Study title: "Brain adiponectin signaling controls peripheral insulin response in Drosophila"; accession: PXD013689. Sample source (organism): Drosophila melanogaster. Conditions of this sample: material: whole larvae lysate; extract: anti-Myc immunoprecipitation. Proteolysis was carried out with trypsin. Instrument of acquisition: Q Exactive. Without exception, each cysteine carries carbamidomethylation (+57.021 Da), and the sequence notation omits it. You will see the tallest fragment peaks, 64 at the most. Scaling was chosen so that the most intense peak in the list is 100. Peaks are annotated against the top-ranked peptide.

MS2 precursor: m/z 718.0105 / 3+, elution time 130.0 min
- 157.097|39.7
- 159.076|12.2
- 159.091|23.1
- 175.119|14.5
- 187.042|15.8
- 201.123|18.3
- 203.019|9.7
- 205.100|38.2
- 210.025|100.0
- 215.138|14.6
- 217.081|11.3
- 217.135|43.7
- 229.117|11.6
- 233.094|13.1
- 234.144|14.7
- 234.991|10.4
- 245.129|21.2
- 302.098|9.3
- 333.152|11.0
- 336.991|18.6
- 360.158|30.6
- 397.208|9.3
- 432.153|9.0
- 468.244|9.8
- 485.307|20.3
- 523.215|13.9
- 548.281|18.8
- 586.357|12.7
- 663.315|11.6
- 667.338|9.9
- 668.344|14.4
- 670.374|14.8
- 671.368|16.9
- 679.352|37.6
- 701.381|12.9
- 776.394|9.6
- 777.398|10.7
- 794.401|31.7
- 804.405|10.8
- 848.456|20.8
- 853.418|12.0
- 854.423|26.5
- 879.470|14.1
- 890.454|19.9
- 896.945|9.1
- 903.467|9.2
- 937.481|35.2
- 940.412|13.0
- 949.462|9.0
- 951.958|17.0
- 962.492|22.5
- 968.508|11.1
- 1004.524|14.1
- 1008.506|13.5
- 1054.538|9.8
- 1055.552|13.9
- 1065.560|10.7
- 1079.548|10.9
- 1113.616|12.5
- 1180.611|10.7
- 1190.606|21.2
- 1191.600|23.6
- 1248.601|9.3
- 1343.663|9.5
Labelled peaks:
234.144	y2
397.208	y3
468.244	y4
937.481	y8
1180.611	y10
1343.663	y11
794.401	y13 2+
233.094	b2
951.958	y16-NH3 2+
205.100	a2
Matches:
1. TMQGFPFYDKPMQIAYSK (firm, 99%)
PTMs: none
Formula: C100H146N22O27S2
Monoisotopic mass: 2151.0169 Da
Precursor mass error: -3.4 ppm
Matched intensity: 17%
Bonds covered: 8 of 17
Protein match: U1 small nuclear ribonucleoprotein A (snf, P43332)
Location: 68-85
Organism: Drosophila melanogaster
Measured neutral mass: 2151.010 Da